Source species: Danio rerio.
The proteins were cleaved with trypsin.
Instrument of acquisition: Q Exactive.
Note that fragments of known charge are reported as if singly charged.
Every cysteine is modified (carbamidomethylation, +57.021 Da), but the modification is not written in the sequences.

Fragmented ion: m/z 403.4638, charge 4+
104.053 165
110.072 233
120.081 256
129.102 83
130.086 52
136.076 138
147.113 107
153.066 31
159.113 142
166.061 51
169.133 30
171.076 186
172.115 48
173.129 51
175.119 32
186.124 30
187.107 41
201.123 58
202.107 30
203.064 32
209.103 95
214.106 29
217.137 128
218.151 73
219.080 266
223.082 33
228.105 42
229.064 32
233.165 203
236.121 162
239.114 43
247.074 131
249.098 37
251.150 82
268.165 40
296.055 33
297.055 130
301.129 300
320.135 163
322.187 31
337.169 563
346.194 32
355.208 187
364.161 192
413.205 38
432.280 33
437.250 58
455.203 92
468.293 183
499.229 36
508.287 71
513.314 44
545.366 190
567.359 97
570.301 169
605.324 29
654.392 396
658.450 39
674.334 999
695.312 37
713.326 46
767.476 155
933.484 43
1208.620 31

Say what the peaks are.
{"y1": 147.113, "y2": 218.151, "y3": 355.208, "y4": 468.293, "y5": 567.359, "y6": 654.392, "y7": 767.476, "b2": 301.129, "b4": 499.229, "b6": 713.326, "y1-H2O": 129.102, "y1-NH3": 130.086, "y2-NH3": 201.123, "b6-H2O": 695.312, "int. IHA": 322.187, "int. TPVD": 413.205, "int. SVIH": 437.250, "M immonium": 104.053, "H immonium": 110.072, "Y immonium": 136.076}

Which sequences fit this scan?
YHTPVDMLSVIHAK - 0.99

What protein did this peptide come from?
Nebulin isoform X1 (neb, A0AC58GGB3), residues 865 to 878.